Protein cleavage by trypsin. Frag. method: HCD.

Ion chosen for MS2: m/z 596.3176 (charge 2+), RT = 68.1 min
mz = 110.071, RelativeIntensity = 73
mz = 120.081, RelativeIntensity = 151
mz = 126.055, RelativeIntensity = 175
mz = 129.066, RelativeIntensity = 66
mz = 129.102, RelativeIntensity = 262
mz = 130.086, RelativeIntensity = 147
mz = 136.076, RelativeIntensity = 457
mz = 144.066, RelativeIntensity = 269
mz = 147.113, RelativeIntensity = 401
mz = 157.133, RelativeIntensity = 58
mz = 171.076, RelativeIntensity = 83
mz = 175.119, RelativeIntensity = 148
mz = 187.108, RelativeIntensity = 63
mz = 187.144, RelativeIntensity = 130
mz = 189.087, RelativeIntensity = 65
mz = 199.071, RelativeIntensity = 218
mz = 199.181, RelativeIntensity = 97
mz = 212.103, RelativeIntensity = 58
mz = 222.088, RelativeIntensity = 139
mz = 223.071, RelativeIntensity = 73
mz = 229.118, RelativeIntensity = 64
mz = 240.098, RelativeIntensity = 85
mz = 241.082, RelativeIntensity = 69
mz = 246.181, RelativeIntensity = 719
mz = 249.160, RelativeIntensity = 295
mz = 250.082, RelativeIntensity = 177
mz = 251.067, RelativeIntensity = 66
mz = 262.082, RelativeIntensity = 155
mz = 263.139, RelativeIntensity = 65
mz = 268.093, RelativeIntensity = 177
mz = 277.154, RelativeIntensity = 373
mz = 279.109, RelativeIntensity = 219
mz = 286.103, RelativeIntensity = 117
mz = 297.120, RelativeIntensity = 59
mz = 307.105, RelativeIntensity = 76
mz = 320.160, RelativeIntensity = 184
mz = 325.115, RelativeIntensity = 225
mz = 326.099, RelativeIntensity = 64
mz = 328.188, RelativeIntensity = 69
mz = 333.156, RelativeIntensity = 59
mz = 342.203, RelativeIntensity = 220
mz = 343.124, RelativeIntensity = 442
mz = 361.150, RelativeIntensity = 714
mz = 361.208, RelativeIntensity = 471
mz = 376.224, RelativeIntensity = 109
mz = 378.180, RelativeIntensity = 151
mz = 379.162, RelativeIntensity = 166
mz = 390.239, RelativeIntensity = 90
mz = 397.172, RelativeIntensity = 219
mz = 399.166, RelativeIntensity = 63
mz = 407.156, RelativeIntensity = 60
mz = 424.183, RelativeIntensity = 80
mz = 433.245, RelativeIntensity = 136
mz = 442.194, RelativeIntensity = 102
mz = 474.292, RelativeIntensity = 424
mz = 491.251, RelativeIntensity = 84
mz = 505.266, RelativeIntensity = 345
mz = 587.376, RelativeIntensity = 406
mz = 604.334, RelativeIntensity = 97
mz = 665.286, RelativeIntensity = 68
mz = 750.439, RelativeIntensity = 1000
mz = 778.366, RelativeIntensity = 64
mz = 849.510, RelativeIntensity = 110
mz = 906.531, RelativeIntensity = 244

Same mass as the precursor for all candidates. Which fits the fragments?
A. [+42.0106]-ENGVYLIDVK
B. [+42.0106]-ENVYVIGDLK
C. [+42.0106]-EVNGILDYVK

The answer is [+42.0106]-ENGVYLIDVK, option A.

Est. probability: 0.99
Matched peaks: 129.10 y1-H2O, 130.09 y1-NH3, 136.08 imm. Y, 144.07 a1, 147.11 y1, 229.12 ID internal, 246.18 y2, 249.16 YL-CO internal, 263.14 VY internal, 268.09 b2-H2O, 277.15 YL internal, 286.10 b2, 320.16 GVY internal, 325.12 b3-H2O, 326.10 b3-NH3, 328.19 IDV internal, 342.20 LID internal, 343.12 b3, 361.21 y3, 376.22 VYL internal, 390.24 YLI internal, 424.18 b4-H2O, 433.25 GVYL internal, 442.19 b4, 474.29 y4, 505.27 YLID internal, 587.38 y5, 750.44 y6, 849.51 y7, 906.53 y8